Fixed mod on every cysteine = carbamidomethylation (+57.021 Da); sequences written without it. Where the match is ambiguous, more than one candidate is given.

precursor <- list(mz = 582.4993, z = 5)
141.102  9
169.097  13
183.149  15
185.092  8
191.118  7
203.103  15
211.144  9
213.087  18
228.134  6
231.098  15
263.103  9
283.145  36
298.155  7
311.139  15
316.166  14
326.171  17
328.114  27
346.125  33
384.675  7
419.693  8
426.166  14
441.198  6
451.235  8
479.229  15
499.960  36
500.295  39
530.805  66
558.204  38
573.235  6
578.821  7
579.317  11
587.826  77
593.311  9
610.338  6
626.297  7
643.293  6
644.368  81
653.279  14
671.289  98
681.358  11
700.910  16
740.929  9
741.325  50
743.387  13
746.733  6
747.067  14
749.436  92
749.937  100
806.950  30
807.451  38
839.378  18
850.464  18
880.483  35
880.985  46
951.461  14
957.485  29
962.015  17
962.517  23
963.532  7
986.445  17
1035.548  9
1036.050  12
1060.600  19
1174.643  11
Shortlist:
#1 TEDPDLPAFYFDPLINPISHRHSVK [99%]
Molecular formula: C134H198N34O39
Explained intensity: 91%
What each peak is: 850.464 [y7+], 1060.600 [y9+], 530.805 [y9++], 1174.643 [y10+], 587.826 [y10++], 644.368 [y11++], 700.910 [y12++], 749.436 [y13++], 499.960 [y13+++], 806.950 [y14++], 880.483 [y15++], 962.015 [y16++], 1035.548 [y17++], 746.733 [y19+++], 231.098 [b2+], 346.125 [b3+], 558.204 [b5+], 671.289 [b6+], 839.378 [b8+], 986.445 [b9+], 578.821 [y10-H2O++], 579.317 [y10-NH3++], 740.929 [y13-NH3++], 213.087 [b2-H2O+], 328.114 [b3-H2O+], 653.279 [b6-H2O+], 203.103 [a2+], 643.293 [a6+], 141.102 [internal PA-CO], 169.097 [internal PA], 183.149 [internal LP-CO], 211.144 [internal LP], 228.134 [internal IN], 263.103 [internal FD], 283.145 [internal FY-CO], 311.139 [internal FY], 316.166 [internal PAF], 326.171 [internal PDL], 426.166 [internal YFD], 441.198 [internal DPDL], 479.229 [internal PAFY], 573.235 [internal FYFD], 626.297 [internal PAFYF], 741.325 [internal PAFYFD], 500.295 [y13+++ iso1], 747.067 [y19+++ iso1], 749.937 [y13++ iso1], 807.451 [y14++ iso1], 880.985 [y15++ iso1], 962.517 [y16++ iso1], 1036.050 [y17++ iso1]

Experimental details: The study covers Homo sapiens and Mus musculus. Sample details: genotype: JMJD5 wild type. For digestion, trypsin was used. Precursors were fragmented using HCD; instrument: Orbitrap Fusion Lumos.